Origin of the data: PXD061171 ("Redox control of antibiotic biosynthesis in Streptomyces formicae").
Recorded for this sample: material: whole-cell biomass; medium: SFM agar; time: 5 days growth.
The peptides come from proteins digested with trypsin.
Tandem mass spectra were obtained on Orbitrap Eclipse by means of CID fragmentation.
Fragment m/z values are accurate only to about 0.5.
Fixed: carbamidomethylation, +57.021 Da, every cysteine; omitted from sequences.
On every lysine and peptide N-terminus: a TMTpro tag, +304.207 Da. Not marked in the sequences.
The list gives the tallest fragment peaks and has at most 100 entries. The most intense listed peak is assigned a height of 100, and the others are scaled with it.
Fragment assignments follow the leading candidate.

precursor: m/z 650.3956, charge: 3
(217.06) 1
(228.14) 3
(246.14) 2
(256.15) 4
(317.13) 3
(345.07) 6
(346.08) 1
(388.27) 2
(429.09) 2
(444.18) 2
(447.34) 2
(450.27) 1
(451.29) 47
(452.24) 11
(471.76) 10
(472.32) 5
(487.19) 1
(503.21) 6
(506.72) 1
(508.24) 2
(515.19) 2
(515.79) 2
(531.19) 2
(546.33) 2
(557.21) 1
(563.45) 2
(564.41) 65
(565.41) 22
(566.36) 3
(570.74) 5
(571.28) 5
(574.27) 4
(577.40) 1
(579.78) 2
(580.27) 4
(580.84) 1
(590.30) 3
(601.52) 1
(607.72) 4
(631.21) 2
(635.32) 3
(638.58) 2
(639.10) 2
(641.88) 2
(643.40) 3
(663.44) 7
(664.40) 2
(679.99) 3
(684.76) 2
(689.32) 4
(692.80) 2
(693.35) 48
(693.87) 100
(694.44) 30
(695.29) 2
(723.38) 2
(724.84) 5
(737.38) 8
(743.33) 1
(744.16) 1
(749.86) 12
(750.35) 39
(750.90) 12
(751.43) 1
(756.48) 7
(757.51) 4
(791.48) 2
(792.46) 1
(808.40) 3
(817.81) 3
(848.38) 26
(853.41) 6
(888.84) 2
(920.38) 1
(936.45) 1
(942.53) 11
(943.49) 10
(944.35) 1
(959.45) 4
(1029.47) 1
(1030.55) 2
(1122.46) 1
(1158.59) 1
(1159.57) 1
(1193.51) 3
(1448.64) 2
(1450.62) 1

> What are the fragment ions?
b2 447.34
y1 451.29
y1 M+1 452.24
b6^2 471.76
y2-H2O 546.33
y2 564.41
y2 M+1 565.41
b4 643.40
y3 663.44
y3 M+1 664.40
b10^2 693.87
b11^2 750.35
b5 756.48
b5 M+1 757.51
y4 791.48
y4 M+1 792.46
b6 942.53
b8 1158.59
y7 1193.51

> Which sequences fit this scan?
AAPVLWSEQVLK
Confidence: confident